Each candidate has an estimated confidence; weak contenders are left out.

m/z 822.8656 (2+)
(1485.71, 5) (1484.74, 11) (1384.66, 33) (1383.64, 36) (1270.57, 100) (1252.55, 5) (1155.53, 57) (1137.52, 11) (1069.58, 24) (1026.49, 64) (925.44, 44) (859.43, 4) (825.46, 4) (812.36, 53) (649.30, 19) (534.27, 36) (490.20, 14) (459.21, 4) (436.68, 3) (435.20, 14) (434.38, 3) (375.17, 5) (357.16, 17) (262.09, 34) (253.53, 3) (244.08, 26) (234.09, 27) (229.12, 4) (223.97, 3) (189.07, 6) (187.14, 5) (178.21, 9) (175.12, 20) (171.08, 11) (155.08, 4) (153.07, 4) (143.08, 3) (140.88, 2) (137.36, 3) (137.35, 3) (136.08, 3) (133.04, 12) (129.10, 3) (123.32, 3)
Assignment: C[+57.0215]TLDETLYDVMER
Certainty: 99%
Modifications: carbamidomethylation on C1 | Calculated mass: 1643.7171 Da | Explained intensity: 80% | Bonds covered: 10 of 12 | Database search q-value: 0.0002 | Protein: Uncharacterized protein LOC113496173 isoform X1 (LOC113496173, A0A7E5VRZ5) | Order not shown by the fragments: C1-T2, M11-E12
Explained peaks:
| m/z | ion |
|---|---|
| 175.12 | y1 |
| 435.20 | y3 |
| 534.27 | y4 |
| 649.30 | y5 |
| 812.36 | y6 |
| 925.44 | y7 |
| 1026.49 | y8 |
| 1155.53 | y9 |
| 1270.57 | y10 |
| 1383.64 | y11 |
| 262.09 | b2 |
| 375.17 | b3 |
| 490.20 | b4 |
| 1137.52 | y9-H2O |
| 1252.55 | y10-H2O |
| 244.08 | b2-H2O |
| 357.16 | b3-H2O |
| 133.04 | a1 |
| 234.09 | a2 |
| 229.12 | internal LD |
| 459.21 | internal TLDE |
| 136.08 | immonium Y |

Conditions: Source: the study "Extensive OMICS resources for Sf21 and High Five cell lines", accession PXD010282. Species listed for the study: Spodoptera frugiperda and Trichoplusia ni. Conditions of this sample: strain: High Five; material: cells; extract: tryptic peptides, high pH reversed-phase prefractionated; method: MaxQuant Andromeda peak list, HCD FTMS. Protein digestion was performed with trypsin. Fragment m/z values are singly charged equivalents where a charge could be assigned, and as recorded otherwise.